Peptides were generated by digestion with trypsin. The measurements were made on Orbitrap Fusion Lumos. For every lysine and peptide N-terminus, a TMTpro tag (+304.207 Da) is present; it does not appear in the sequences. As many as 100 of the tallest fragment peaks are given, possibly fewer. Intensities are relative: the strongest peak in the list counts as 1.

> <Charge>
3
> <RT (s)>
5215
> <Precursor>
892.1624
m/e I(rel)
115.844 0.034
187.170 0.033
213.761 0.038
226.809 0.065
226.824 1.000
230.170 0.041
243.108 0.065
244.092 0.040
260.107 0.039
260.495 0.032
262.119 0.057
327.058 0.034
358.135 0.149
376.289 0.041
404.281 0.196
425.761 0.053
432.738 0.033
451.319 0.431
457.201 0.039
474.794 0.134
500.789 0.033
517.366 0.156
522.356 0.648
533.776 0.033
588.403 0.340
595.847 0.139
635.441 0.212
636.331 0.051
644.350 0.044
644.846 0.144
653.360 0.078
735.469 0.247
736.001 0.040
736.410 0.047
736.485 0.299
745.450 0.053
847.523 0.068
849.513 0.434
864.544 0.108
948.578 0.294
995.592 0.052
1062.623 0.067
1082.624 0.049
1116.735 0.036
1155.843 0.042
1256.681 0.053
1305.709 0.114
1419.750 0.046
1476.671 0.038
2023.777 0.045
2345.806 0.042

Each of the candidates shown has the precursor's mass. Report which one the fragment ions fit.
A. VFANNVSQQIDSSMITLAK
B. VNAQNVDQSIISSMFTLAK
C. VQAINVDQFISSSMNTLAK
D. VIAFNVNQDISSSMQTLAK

(D)
b and y ions matched to peaks: 5 for A, 5 for B, 6 for C and 16 for D.

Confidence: very strong
Assignments: 243.11 internal-NQ, 244.09 internal-QD, 260.11 internal-MQ, 262.12 internal-FN, 358.14 internal-NQD, 376.29 a1, 404.28 b1, 451.32 y1, 457.20 internal-VNQD, 517.37 b2, 522.36 y2, 588.40 b3, 635.44 y3, 735.47 b4, 736.49 y4, 847.52 y5-NH3, 849.51 b5, 864.54 y5, 948.58 b6, 995.59 y6, 1062.62 b7, 1082.62 y7, 1256.68 y9, 1305.71 b9